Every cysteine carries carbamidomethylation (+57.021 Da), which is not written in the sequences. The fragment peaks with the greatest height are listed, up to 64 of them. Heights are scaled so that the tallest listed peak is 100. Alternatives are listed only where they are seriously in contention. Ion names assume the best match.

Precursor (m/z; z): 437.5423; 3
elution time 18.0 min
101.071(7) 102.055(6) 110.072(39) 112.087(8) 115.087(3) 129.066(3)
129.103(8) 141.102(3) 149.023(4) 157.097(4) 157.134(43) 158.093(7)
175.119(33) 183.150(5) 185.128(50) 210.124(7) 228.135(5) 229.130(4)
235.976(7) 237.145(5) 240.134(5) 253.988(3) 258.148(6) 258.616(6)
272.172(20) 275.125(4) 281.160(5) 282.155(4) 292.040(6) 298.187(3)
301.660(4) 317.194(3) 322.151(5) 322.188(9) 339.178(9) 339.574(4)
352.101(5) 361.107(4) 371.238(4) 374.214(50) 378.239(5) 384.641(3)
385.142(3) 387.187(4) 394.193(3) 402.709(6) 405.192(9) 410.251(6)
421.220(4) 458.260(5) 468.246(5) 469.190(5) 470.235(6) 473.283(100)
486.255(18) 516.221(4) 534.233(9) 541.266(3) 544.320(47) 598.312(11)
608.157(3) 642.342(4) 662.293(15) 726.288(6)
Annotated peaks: y1 at 175.119; y2 at 322.151; y3 at 469.190; y6 at 726.288; b2 at 258.148; b3 at 387.187; b4 at 486.255; b6 at 642.342; y1-NH3 at 158.093; y3-CH4SO at 405.192; y4-CH4SO at 534.233; y6-CH4SO at 662.293; b2-H2O at 240.134; b4-H2O at 468.246; a4 at 458.260; imm(E) at 102.055; imm(R-NH3) at 112.087
Proposed sequence: KEEVVGAEM(+15.99)M(+15.99)R (strong)
Modifications: oxidation on M9 and oxidation on M10
Elemental formula: C52H91N15O20S2
Precursor error: +3.4 ppm
Bond coverage: 8 of 10
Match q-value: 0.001
Measured neutral mass: 1309.605 Da
Order not fixed by the main ion series: K1-E2, A7-E8

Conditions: enzyme=trypsin. Mass spectrometer Q Exactive HF, fragmentation HCD.